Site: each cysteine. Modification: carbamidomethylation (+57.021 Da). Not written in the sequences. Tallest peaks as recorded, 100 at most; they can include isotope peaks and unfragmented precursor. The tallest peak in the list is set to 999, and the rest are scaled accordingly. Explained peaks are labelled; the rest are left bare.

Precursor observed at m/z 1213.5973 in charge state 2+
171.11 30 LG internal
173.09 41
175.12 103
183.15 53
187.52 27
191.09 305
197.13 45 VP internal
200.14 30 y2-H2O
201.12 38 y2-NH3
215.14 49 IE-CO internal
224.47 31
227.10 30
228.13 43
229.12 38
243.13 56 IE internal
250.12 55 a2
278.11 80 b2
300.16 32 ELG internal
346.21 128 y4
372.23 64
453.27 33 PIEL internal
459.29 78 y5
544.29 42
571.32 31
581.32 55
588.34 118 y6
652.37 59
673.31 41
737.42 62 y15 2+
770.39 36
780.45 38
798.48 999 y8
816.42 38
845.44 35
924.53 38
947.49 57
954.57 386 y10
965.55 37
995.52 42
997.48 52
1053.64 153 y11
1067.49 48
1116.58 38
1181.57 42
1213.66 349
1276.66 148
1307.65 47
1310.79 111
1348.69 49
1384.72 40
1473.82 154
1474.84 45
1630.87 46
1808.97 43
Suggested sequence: NYDGSWTEYGSLVGVPIELGAAK
Match probability: 90%
Matched intensity: 49%
Backbone bonds with an ion: 8 of 22
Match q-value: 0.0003
Protein match: Sulfurtransferase (SRIMR7_16605, A0ABY3Z0J4)
Protein positions: 259-281
Order not fixed by the main ion series: N1-Y2, D3-E8, Y9-L12, G14-V15, P16-I17, G20-K23

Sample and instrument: The sample originates from Streptomyces rimosus subsp. rimosus. Experimental condition: material: cells. The peptides result from digestion with trypsin. Instrument = Q Exactive HF. Where isotope peaks gave a fragment's charge, it was converted to its singly charged m/z.